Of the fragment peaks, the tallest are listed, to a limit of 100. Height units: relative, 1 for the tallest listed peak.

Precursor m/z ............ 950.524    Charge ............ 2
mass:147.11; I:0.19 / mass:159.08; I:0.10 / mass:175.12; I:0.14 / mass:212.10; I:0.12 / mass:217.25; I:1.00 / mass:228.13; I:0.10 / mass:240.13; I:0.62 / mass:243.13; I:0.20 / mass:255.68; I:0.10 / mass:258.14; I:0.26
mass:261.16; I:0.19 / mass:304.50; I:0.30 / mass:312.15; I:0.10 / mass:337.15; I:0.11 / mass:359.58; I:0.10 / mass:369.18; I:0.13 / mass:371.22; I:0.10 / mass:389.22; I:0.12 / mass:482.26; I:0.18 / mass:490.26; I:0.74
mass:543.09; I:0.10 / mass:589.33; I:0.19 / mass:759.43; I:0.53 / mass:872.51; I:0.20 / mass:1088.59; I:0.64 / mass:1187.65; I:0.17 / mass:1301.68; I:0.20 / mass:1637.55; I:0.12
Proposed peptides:
1. GTVIEVNVSELGLVTQGGK - very strong
Monoisotopic mass: 1899.0313 Da
Matched intensity: 66%
Bonds covered: 13 of 18
Organism: Homo sapiens
Neutral mass: 1899.033 Da
Stretches of unproven order: G1-T2, E5-V6, S9-E10, G12-L13
Fragment matches: 147.11 [y1], 261.16 [y3], 389.22 [y4], 490.26 [y5], 589.33 [y6], 759.43 [y8], 872.51 [y9], 1088.59 [y11], 1187.65 [y12], 1301.68 [y13], 159.08 [b2], 258.14 [b3], 371.22 [b4], 240.13 [b3-H2O], 482.26 [b5-H2O], 243.13 [internal IE]

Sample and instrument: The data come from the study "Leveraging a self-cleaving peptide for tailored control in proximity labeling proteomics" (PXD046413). Species sampled: Homo sapiens. Experimental condition: material: cells; extract: streptavidin pull-down of biotinylated proteins. Digestion of the proteins employed trypsin. For these measurements the instrument was Q Exactive HF. Where isotope peaks gave a fragment's charge, it was converted to its singly charged m/z.